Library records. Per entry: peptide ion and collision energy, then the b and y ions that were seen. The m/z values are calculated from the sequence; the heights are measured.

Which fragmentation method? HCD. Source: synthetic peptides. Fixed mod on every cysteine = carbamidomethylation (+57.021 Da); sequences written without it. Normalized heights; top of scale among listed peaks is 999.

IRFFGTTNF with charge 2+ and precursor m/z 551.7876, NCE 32
166.086, 999 [y1];
270.192, 219 [b2];
280.129, 325 [y2];
311.179, 22 [b5^2+];
361.703, 42 [b6^2+];
381.177, 38 [y3];
412.227, 11 [b7^2+];
417.261, 92 [b3];
564.329, 373 [b4];
621.351, 521 [b5];
722.398, 701 [b6];
823.446, 539 [b7];
937.489, 828 [b8];
989.484, 43 [y8]

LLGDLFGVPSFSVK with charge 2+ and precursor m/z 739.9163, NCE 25
147.113, 54 [y1];
227.175, 395 [b2];
246.181, 26 [y2];
284.197, 78 [b3];
333.213, 57 [y3];
382.221, 6 [y7^2+];
399.224, 481 [b4];
480.282, 25 [y4];
512.308, 263 [b5];
540.808, 8 [y10^2+];
567.314, 19 [y5];
626.832, 19 [y12^2+];
659.376, 211 [b6];
664.366, 999 [y6];
683.374, 55 [y13^2+];
716.398, 50 [b7];
763.435, 114 [y7];
815.466, 218 [b8];
820.456, 842 [y8];
967.525, 676 [y9];
1080.609, 148 [y10];
1146.619, 8 [b11];
1195.636, 50 [y11];
1252.657, 367 [y12];
1332.720, 8 [b13];
1365.741, 14 [y13]

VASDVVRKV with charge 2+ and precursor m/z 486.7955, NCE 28
118.086, 8 [y1];
171.113, 383 [b2];
246.181, 25 [y2];
258.145, 54 [b3];
300.713, 35 [y5^2+];
358.227, 31 [y6^2+];
373.172, 83 [b4];
401.743, 500 [y7^2+];
428.256, 102 [b8^2+];
437.261, 627 [y8^2+];
472.240, 36 [b5];
501.351, 215 [y4];
571.309, 7 [b6];
600.419, 181 [y5];
715.446, 197 [y6];
727.410, 24 [b7];
802.478, 999 [y7];
855.505, 33 [b8];
873.515, 317 [y8]

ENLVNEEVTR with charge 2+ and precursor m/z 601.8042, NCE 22
175.119, 47 [y1];
244.093, 242 [b2];
276.167, 132 [y2];
357.177, 279 [b3];
374.185, 11 [y6^2+];
375.235, 86 [y3];
423.719, 46 [y7^2+];
456.245, 123 [b4];
480.261, 79 [y8^2+];
504.278, 158 [y4];
537.283, 26 [y9^2+];
570.288, 25 [b5];
633.320, 201 [y5];
699.331, 13 [b6];
747.363, 999 [y6];
828.373, 12 [b7];
846.432, 407 [y7];
927.442, 9 [b8];
959.516, 156 [y8];
1028.490, 3 [b9]

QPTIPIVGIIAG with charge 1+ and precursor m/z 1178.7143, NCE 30
226.119, 285 [b2];
260.160, 94 [y3];
327.166, 387 [b3];
440.250, 641 [b4];
529.334, 115 [y6];
537.303, 112 [b5];
650.387, 214 [b6];
739.471, 999 [y8];
749.456, 301 [b7];
806.477, 227 [b8];
919.561, 270 [b9];
1032.645, 129 [b10];
1103.682, 67 [b11]

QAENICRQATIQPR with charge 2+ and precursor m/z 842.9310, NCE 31
175.119, 233 [y1];
200.103, 228 [b2];
272.172, 541 [y2];
400.230, 233 [y3];
614.362, 292 [y5];
678.862, 999 [y11^2+];
685.399, 463 [y6];
1285.632, 286 [b11];
1413.690, 636 [b12]

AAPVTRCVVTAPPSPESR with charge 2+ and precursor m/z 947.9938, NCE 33
143.081, 39 [b2];
175.119, 457 [y1];
240.134, 140 [b3];
262.151, 823 [y2];
339.203, 45 [b4];
488.246, 239 [y4];
596.352, 141 [b6];
672.331, 109 [y6];
728.372, 86 [y13^2+];
756.382, 41 [b7];
769.384, 999 [y7];
778.896, 83 [y14^2+];
828.430, 34 [y15^2+];
840.421, 245 [y8];
855.451, 64 [b8];
876.957, 151 [y16^2+];
912.475, 33 [y17^2+];
941.469, 331 [y9];
954.519, 114 [b9];
1040.537, 275 [y10];
1055.567, 153 [b10];
1126.604, 639 [b11];
1139.605, 123 [y11];
1299.636, 299 [y12];
1407.741, 149 [b14];
1633.837, 219 [b16];
1720.869, 41 [b17]

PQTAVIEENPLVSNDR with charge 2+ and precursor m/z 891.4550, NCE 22
175.119, 121 [y1];
226.119, 514 [b2];
290.146, 41 [y2];
327.166, 319 [b3];
398.203, 365 [b4];
404.189, 47 [y3];
491.221, 767 [y4];
497.272, 877 [b5];
590.289, 163 [y5];
610.356, 522 [b6];
703.373, 43 [y6];
739.398, 248 [b7];
778.899, 62 [y14^2+];
800.426, 585 [y7];
842.929, 56 [y15^2+];
868.441, 255 [b8];
914.469, 313 [y8];
982.484, 303 [b9];
1043.512, 413 [y9];
1172.554, 752 [y10];
1192.621, 81 [b11];
1285.638, 999 [y11];
1291.689, 369 [b12];
1384.707, 304 [y12];
1455.744, 202 [y13];
1556.792, 361 [y14]